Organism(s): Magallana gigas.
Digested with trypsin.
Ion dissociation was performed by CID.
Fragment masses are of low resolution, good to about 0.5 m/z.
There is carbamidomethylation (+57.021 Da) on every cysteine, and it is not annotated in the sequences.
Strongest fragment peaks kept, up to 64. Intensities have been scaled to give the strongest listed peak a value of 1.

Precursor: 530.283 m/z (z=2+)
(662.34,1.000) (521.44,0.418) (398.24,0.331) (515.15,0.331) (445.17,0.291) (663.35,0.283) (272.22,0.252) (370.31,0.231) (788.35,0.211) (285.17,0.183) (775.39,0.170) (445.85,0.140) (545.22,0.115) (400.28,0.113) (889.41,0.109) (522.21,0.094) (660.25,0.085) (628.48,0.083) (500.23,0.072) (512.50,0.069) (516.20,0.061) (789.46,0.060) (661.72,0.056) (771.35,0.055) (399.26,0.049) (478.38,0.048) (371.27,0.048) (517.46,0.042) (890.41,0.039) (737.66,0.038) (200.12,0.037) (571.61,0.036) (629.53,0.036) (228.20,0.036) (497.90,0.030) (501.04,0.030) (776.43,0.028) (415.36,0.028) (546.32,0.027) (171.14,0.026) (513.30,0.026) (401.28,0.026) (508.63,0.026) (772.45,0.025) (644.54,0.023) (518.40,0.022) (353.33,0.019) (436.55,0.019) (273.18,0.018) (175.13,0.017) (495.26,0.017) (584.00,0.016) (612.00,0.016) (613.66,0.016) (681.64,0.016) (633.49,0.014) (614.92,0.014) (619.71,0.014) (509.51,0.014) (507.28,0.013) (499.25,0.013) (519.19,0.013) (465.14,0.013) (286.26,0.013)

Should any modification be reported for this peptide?
None.

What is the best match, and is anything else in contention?
GLNIFDQPR [confident]

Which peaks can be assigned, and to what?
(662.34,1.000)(y5) (521.44,0.418)(prec-H2O²⁺) (398.24,0.331)(b4) (515.15,0.331)(y4) (445.17,0.291)(y7²⁺) (663.35,0.283)(y5 isotope) (272.22,0.252)(y2) (370.31,0.231)(?) (788.35,0.211)(b7) (285.17,0.183)(b3) (775.39,0.170)(y6) (445.85,0.140)(?) (545.22,0.115)(b5) (400.28,0.113)(y3) (889.41,0.109)(y7) (522.21,0.094)(?) (660.25,0.085)(b6) (628.48,0.083)(?) (500.23,0.072)(?) (512.50,0.069)(?) (516.20,0.061)(y4 isotope) (789.46,0.060)(b7 isotope) (661.72,0.056)(?) (771.35,0.055)(b7-NH3) (399.26,0.049)(b4 isotope) (478.38,0.048)(?) (371.27,0.048)(?) (517.46,0.042)(?) (890.41,0.039)(y7 isotope) (737.66,0.038)(?) (200.12,0.037)(?) (571.61,0.036)(?) (629.53,0.036)(?) (228.20,0.036)(?) (497.90,0.030)(?) (501.04,0.030)(?) (776.43,0.028)(y6 isotope) (415.36,0.028)(?) (546.32,0.027)(b5 isotope) (171.14,0.026)(b2) (513.30,0.026)(?) (401.28,0.026)(y3 isotope) (508.63,0.026)(?) (772.45,0.025)(b7-NH3 isotope) (644.54,0.023)(?) (518.40,0.022)(?) (353.33,0.019)(?) (436.55,0.019)(?) (273.18,0.018)(?) (175.13,0.017)(y1) (495.26,0.017)(?) (584.00,0.016)(?) (612.00,0.016)(?) (613.66,0.016)(?) (681.64,0.016)(?) (633.49,0.014)(?) (614.92,0.014)(?) (619.71,0.014)(?) (509.51,0.014)(?) (507.28,0.013)(?) (499.25,0.013)(?) (519.19,0.013)(?) (465.14,0.013)(?) (286.26,0.013)(?)

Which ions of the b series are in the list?
b2, b3, b4, b5, b6 and b7.

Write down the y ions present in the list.
y1, y2, y3, y4, y5, y6 and y7.

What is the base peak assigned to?
The ion at m/z 662.34 is y5, corresponding to the last 5 residues (FDQPR), charge 1+.